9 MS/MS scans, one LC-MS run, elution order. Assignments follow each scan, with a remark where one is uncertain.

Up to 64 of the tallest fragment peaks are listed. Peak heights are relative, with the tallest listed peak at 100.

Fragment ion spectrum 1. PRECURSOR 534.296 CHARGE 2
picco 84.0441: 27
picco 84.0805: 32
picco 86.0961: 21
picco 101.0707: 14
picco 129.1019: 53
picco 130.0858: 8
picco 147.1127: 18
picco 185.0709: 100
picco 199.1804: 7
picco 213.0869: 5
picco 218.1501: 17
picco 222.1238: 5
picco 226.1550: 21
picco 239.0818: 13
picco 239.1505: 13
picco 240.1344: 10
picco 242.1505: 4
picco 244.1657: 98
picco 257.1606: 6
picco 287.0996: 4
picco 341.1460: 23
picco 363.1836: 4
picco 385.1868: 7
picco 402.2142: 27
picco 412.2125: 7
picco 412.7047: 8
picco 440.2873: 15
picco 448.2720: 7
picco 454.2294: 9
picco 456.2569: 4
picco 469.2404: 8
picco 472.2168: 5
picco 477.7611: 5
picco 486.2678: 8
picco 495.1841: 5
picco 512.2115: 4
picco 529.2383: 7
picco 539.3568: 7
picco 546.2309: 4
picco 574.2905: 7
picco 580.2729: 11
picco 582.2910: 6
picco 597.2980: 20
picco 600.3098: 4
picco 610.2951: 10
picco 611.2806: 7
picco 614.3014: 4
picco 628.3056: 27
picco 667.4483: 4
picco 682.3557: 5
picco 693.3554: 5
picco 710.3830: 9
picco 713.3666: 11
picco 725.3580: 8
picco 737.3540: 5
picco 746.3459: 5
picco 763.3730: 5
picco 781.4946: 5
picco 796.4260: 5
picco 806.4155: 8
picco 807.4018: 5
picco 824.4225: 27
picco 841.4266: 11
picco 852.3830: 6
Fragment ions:
147.1127,y1
244.1657,y2
440.2873,y4
539.3568,y5
667.4483,y6
781.4946,y7
448.2720,y8 2+
287.0996,b3
529.2383,b5
628.3056,b6
725.3580,b7
363.1836,b7 2+
824.4225,b8
129.1019,y1-H2O
130.0858,y1-NH3
226.1550,y2-H2O
512.2115,b5-NH3
610.2951,b6-H2O
611.2806,b6-NH3
806.4155,b8-H2O
807.4018,b8-NH3
600.3098,a6
456.2569,int NNKV
472.2168,int N[+0.9840]NNK
84.0805,immonium K-NH3
Candidates, best first:
- GN[+0.9840]NNKVPVPK, 0.90
- GNN[+0.9840]NKVPVPK, 0.05
Same sequence; the site is what is uncertain.
PTMs: deamidation on N2; Order not shown by the fragments: G1-N2

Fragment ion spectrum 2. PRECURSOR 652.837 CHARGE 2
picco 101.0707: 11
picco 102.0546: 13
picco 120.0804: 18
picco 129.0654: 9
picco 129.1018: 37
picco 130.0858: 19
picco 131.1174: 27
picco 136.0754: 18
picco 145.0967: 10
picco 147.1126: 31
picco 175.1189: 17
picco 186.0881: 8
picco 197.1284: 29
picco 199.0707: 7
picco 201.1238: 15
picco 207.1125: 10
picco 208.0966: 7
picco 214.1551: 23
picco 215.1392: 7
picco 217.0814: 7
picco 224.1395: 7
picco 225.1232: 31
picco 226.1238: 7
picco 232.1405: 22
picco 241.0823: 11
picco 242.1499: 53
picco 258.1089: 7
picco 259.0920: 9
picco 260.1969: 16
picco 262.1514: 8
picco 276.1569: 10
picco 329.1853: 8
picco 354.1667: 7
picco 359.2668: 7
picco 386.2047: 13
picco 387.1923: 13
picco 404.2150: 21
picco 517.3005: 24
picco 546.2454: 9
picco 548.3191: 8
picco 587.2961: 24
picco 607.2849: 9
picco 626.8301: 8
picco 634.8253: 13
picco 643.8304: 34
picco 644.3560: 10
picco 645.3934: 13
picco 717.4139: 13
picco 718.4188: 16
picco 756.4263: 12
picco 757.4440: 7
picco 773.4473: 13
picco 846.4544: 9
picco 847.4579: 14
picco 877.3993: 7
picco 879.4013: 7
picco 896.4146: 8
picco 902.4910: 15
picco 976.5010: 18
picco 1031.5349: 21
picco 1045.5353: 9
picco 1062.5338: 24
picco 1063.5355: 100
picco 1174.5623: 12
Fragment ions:
147.1126,y1
276.1569,y2
404.2150,y3
517.3005,y4
717.4139,y6
846.4544,y7
1062.5338,y9
242.1499,b2
329.1853,b3
129.1018,y1-H2O
130.0858,y1-NH3
386.2047,y3-H2O
387.1923,y3-NH3
587.2961,y10-NH3 2+
224.1395,b2-H2O
225.1232,b2-NH3
214.1551,a2
643.8304,precursor-NH3 2+
101.0707,immonium Q
102.0546,immonium E
226.1238,b2-NH3 isotope
718.4188,y6 isotope
847.4579,y7 isotope
1063.5355,y9 isotope
Candidates, best first:
- LQSEESIIQEK selected as M+1, 0.90
PTMs: none; Order not shown by the fragments: L1-Q2, S6-I7

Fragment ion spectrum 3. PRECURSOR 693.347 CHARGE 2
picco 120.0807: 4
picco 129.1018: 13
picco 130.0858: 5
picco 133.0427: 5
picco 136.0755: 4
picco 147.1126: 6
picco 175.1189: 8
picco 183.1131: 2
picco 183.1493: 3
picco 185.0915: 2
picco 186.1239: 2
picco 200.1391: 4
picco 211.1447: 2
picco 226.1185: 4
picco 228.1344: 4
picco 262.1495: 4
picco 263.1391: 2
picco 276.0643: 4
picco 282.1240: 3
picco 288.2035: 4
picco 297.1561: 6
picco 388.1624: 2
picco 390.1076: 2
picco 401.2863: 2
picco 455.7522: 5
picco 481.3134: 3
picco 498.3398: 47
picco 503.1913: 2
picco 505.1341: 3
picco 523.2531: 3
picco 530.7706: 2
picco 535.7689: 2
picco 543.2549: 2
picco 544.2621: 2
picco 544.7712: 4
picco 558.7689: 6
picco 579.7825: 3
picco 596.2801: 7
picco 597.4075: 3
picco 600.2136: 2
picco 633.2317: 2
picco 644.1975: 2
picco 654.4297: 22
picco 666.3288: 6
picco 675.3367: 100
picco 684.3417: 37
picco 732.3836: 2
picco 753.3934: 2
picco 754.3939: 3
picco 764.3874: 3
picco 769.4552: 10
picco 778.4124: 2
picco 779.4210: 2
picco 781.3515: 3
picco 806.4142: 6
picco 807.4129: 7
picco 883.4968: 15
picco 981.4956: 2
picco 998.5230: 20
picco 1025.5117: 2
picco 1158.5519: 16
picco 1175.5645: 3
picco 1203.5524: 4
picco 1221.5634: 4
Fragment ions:
175.1189,y1
288.2035,y2
401.2863,y3
498.3398,y4
597.4075,y5
654.4297,y6
769.4552,y7
883.4968,y8
998.5230,y9
1158.5519,y10
579.7825,y10 2+
228.1344,b3
388.1624,b4
503.1913,b5
481.3134,y4-NH3
981.4956,y9-NH3
600.2136,b6-NH3
200.1391,a3
684.3417,precursor-H2O 2+
183.1493,int PI-CO
211.1447,int PI
276.0643,int C[+57.0215]D
390.1076,int C[+57.0215]DN
505.1341,int C[+57.0215]DNN[+0.9840]
133.0427,immonium C(cam)
Candidates, best first:
- AGVC[+57.0215]DNN[+0.9840]GVPIIR, 0.99
PTMs: carbamidomethylation on C4 and deamidation on N7; Order not shown by the fragments: A1-V3

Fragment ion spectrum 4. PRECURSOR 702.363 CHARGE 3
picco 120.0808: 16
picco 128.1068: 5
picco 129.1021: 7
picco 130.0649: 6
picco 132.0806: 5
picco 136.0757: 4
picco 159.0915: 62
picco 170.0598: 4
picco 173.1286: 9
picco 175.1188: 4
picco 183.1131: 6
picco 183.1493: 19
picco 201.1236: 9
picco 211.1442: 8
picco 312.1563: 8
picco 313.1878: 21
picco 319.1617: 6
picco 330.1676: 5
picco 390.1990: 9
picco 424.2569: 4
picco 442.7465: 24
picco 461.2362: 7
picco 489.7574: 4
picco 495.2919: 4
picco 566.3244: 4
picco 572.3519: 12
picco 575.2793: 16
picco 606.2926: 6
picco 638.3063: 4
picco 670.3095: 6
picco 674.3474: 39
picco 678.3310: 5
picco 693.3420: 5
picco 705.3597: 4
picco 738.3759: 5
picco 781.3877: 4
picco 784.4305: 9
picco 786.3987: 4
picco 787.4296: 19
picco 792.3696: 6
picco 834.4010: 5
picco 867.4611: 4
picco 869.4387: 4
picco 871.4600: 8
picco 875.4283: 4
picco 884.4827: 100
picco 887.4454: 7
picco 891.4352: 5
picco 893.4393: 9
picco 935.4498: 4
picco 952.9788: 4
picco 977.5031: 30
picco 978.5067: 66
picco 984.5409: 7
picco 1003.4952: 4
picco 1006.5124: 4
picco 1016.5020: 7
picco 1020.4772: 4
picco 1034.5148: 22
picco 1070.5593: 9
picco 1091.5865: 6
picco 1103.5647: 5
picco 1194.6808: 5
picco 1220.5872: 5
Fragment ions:
319.1617,y3
390.1990,y4
461.2362,y5
575.2793,y6
674.3474,y7
787.4296,y8
884.4827,y9
442.7465,y9 2+
1070.5593,y10
201.1236,b2
330.1676,b3
786.3987,b7
887.4454,b8
1034.5148,b9
1220.5872,b10
129.1021,y1-H2O
867.4611,y9-NH3
183.1131,b2-H2O
312.1563,b3-H2O
869.4387,b8-H2O
1016.5020,b9-H2O
173.1286,a2
183.1493,int PI-CO
211.1442,int PI
424.2569,int PIVN
495.2919,int PIVNA
120.0808,immonium F
159.0915,immonium W
Candidates, best first:
- VTEVNKDTFWPIVNAAGDK selected as M+1, 0.99
PTMs: none; Order not shown by the fragments: V1-T2, V4-D7, G17-K19

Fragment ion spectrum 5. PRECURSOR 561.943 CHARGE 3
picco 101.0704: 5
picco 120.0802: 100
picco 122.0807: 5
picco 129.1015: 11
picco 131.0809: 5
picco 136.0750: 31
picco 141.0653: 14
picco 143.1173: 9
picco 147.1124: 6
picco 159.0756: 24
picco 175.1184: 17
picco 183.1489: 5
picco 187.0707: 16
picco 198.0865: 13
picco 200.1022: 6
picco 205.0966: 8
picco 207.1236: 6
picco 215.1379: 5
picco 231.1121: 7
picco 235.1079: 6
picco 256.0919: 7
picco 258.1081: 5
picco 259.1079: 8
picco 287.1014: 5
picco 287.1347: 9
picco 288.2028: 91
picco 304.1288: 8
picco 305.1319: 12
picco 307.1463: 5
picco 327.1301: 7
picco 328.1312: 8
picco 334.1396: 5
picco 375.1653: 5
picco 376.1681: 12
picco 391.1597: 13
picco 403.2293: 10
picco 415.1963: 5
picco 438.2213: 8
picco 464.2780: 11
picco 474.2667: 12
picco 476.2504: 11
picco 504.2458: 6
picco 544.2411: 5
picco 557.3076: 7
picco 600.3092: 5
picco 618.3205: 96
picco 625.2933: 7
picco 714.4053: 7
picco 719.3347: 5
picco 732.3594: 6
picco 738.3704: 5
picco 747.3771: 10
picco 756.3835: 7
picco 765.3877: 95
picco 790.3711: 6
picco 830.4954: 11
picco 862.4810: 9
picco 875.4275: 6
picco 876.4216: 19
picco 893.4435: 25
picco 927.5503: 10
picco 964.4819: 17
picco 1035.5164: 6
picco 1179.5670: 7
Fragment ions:
175.1184,y1
288.2028,y2
403.2293,y3
474.2667,y4
618.3205,y6
765.3877,y7
893.4435,y8
964.4819,y9
1035.5164,y10
1179.5670,y12
187.0707,b2
334.1396,b3
391.1597,b4
504.2458,b5
719.3347,b8
790.3711,b9
600.3092,y6-H2O
747.3771,y7-H2O
875.4275,y8-H2O
876.4216,y8-NH3
438.2213,y8-H2O 2+
159.0756,a2
476.2504,a5
200.1022,int AQ
205.0966,int FG
287.1347,int GSAA
101.0704,immonium Q
120.0802,immonium F
Candidates, best first:
- GEFGIGSAAQFGSADLR selected as M+1, 0.99
PTMs: none; Order not shown by the fragments: G1-E2, G6-S7, G12-S13

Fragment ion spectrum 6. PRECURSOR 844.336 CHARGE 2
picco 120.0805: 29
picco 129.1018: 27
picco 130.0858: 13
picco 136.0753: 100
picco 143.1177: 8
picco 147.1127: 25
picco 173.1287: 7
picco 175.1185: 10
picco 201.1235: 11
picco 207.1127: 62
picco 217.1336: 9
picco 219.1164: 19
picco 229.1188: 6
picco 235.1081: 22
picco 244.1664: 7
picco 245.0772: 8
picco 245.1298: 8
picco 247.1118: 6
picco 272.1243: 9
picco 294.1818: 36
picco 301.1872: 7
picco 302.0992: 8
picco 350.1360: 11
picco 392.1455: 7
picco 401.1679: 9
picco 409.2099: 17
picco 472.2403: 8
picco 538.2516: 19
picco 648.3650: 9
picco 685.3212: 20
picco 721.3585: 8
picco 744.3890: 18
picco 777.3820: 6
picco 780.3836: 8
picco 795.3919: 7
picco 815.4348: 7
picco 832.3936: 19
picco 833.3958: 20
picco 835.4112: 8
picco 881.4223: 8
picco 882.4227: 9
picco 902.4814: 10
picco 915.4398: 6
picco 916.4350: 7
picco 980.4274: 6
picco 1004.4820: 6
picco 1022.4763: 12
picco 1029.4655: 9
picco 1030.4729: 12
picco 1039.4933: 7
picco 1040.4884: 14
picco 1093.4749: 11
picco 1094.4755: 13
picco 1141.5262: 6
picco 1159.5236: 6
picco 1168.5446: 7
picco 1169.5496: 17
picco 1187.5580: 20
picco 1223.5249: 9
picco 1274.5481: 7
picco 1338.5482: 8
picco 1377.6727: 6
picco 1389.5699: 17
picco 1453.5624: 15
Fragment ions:
147.1127,y1
294.1818,y2
409.2099,y3
538.2516,y4
685.3212,y5
832.3936,y6
1093.4749,y8
235.1081,b2
350.1360,b3
129.1018,y1-H2O
130.0858,y1-NH3
1029.4655,y8-CH4SO
207.1127,a2
245.0772,int DE
302.0992,int ADD
392.1455,int FED
120.0805,immonium F
136.0753,immonium Y
833.3958,y6 isotope
1030.4729,y8-CH4SO isotope
1094.4755,y8 isotope
Candidates, best first:
- YADDENM[+15.9949]FFEDFK selected as M+1, 0.99
PTMs: oxidation on M7; Order not shown by the fragments: Y1-A2, D4-E5, N6-M7

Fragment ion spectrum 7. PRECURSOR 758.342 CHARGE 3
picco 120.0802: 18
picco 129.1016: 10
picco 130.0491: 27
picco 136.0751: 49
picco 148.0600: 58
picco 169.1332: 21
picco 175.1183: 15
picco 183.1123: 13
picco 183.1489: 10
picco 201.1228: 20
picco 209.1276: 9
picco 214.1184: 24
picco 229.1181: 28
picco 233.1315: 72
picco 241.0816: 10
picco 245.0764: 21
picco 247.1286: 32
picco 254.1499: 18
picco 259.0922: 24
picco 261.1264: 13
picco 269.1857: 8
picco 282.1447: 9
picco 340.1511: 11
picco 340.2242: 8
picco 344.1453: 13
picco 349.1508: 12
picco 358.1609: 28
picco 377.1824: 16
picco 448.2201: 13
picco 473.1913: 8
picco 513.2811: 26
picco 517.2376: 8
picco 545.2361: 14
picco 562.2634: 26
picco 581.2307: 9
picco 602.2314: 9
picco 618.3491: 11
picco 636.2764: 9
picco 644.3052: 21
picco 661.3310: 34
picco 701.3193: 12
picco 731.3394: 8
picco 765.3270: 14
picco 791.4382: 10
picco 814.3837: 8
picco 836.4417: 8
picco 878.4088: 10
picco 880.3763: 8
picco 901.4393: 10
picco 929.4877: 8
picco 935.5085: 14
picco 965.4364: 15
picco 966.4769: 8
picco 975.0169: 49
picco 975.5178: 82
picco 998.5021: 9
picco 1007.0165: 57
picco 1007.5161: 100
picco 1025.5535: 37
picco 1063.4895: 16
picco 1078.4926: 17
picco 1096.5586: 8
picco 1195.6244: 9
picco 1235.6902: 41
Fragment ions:
148.0600,y1
247.1286,y2
214.1184,b2
377.1824,b3
448.2201,b4
562.2634,b5
661.3310,b6
1078.4926,b10
130.0491,y1-H2O
229.1181,y2-H2O
358.1609,y3-H2O
545.2361,b5-NH3
644.3052,b6-NH3
731.3394,b7-NH3
344.1453,int DEV
349.1508,int NYA
473.1913,int DEVE
136.0751,immonium Y
Candidates, best first:
- VNYANVSTNN[+0.9840]YALDEVEEVE, 0.50
- VNYANVSTN[+0.9840]NYALDEVEEVE, 0.35
Same sequence; the site is what is uncertain.

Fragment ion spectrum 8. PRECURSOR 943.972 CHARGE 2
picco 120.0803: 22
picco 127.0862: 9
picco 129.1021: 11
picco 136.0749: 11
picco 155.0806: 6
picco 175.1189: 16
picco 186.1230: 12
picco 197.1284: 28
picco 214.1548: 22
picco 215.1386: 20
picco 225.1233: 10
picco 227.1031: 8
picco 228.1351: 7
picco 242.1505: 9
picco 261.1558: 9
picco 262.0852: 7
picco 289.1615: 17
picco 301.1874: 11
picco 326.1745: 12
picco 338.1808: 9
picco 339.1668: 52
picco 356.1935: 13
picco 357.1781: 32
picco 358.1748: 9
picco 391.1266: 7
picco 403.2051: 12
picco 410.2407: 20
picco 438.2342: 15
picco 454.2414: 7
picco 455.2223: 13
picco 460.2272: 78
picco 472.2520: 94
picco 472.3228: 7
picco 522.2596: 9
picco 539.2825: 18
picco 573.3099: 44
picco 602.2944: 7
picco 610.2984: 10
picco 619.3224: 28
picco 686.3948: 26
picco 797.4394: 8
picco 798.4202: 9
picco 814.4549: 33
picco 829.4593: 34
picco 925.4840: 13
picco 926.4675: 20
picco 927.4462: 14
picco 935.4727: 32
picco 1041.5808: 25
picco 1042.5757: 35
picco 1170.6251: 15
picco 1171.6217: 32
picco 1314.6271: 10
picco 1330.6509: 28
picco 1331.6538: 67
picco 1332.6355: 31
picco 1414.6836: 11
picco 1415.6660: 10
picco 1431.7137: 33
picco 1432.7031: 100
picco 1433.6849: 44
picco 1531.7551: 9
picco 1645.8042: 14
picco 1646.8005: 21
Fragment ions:
175.1189,y1
289.1615,y2
403.2051,y3
460.2272,y4
573.3099,y5
686.3948,y6
814.4549,y7
472.2520,y8 2+
1042.5757,y9
1171.6217,y10
1331.6538,y11
1432.7031,y12
1531.7551,y13
1645.8042,y14
242.1505,b2
356.1935,b3
1314.6271,b11
926.4675,y8-NH3
1414.6836,y12-H2O
1415.6660,y12-NH3
225.1233,b2-NH3
338.1808,b3-H2O
339.1668,b3-NH3
438.2342,b4-NH3
539.2825,b5-NH3
214.1548,a2
935.4727,precursor-NH3 2+
228.1351,int IN
262.0852,int TC[+57.0215]
357.1781,int VQ[+0.9840]Q
391.1266,int TC[+57.0215]E
1646.8005,y14 isotope
Candidates, best first:
- QINVTC[+57.0215]EVQ[+0.9840]QLLGNNR, 0.90
PTMs: carbamidomethylation on C6 and deamidation on Q9; Order not shown by the fragments: Q1-I2

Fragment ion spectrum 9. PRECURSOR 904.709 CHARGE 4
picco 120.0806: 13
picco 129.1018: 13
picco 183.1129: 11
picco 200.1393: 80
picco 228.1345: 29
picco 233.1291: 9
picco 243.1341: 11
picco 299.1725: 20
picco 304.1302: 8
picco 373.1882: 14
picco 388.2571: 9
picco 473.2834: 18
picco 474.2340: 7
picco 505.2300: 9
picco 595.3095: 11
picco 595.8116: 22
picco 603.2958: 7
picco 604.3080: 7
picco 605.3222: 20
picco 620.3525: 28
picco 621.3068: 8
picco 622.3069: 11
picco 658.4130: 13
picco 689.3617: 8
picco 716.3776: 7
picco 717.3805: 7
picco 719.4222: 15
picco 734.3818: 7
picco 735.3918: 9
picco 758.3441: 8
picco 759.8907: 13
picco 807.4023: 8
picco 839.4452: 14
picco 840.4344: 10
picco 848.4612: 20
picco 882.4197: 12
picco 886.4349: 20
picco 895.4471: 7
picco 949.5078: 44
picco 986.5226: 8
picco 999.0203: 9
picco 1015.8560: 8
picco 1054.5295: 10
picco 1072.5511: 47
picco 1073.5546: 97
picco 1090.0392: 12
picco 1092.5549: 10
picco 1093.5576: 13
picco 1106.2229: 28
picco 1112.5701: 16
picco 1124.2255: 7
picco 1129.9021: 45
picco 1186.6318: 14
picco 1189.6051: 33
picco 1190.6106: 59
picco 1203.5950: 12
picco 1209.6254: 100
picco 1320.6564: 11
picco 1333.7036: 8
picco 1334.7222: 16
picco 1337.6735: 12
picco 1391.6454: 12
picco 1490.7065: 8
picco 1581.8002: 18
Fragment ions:
473.2834,y4
620.3525,y5
719.4222,y6
848.4612,y7
949.5078,y8
1112.5701,y9
1209.6254,y10
605.3222,y10 2+
1337.6735,y11
1581.8002,y13
999.0203,y17 2+
1015.8560,y26 3+
1106.2229,y29 3+
1129.9021,y30 3+
228.1345,b2
299.1725,b3
1203.5950,b22 2+
1320.6564,y11-NH3
200.1393,a2
373.1882,int PFQ
474.2340,int TPFQ
120.0806,immonium F
Candidates, best first:
- NLAGDVIGTRTEFEDVKSTPFQPYTEVFGLQR selected as M+1, 0.90
PTMs: none; Order not shown by the fragments: N1-L2, G4-V6, I7-D15, V16-T19, P20-F21, G29-R32

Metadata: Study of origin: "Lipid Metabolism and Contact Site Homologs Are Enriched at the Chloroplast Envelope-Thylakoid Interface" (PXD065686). The sample was prepared from Lathyrus oleraceus. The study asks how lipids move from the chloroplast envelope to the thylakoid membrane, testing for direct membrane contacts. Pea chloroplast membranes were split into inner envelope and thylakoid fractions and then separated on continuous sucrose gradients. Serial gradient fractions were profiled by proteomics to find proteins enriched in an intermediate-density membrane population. Sample details: material: chloroplast membrane fraction; extract: sucrose gradient membrane fraction, in-gel tryptic digest. Digest: trypsin. Instrument of acquisition: Orbitrap Eclipse.